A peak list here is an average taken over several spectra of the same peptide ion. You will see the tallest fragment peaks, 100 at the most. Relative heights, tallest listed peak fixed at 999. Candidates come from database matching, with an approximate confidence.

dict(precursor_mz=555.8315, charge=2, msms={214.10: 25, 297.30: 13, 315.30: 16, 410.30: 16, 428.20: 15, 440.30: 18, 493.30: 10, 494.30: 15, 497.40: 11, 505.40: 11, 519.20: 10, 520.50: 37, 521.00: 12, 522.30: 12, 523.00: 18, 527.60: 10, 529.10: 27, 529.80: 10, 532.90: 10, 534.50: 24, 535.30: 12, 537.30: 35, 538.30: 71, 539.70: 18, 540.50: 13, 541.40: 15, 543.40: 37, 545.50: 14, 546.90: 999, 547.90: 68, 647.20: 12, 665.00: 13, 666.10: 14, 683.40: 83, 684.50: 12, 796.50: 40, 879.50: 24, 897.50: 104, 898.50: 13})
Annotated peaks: {"520.50": "y4", "683.40": "y5", "796.50": "y6", "897.50": "y7", "214.10": "b2", "879.50": "y7-H2O", "546.90": "parent-H2O 2+", "684.50": "y5 13C", "898.50": "y7 13C"}
Match: VNTIYFLLK (98%)
Mods: none; Molecular formula: C55H87N11O13; Theoretical neutral mass: 1109.6485 Da; Explained intensity: 70%; Cleavages seen: 4 of 8; From protein: Ankyrin repeat-containing protein C6C3.08 (SPAC6C3.08, Q10311); Order not fixed by the main ion series: V1-N2, F6-K9

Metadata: Sample from Schizosaccharomyces pombe. Fragmentation was done with CID. MS2 resolution: low (0.5 m/z tolerance).